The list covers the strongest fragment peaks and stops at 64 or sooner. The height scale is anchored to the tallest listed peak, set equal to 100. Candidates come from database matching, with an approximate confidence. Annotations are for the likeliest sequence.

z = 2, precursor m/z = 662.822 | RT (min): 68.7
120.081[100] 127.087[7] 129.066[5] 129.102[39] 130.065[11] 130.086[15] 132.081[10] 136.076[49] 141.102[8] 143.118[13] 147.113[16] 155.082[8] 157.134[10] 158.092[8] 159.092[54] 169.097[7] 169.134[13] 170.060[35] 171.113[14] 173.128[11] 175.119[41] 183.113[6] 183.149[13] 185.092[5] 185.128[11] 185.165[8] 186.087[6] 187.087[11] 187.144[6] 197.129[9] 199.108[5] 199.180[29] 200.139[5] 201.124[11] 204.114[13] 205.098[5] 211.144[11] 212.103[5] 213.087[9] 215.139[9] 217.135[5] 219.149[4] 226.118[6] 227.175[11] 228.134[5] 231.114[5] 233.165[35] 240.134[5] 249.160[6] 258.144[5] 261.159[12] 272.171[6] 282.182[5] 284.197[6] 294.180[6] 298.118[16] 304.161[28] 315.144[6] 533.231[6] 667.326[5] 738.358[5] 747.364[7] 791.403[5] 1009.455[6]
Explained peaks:
| m/z | ion |
|---|---|
| 120.081 | imm. F |
| 129.102 | y1-H2O |
| 233.165 | a2 |
| 147.113 | y1 |
| 130.086 | y1-NH3 |
| 261.159 | b2 |
| 294.180 | y2 |
| 186.087 | AGG internal |
| 212.103 | GGP internal |
| 738.358 | y7 |
| 667.326 | y6 |
First choice: LFGGPDAGGQMFK, fair
Neutral mass: 1323.629 Da

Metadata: Recorded for this sample: organism: wastewater treatment plant microbial community; extract: total protein, tryptic peptides. Proteins were subjected to digestion with trypsin. Mass spectrometer Q Exactive Plus, fragmentation HCD.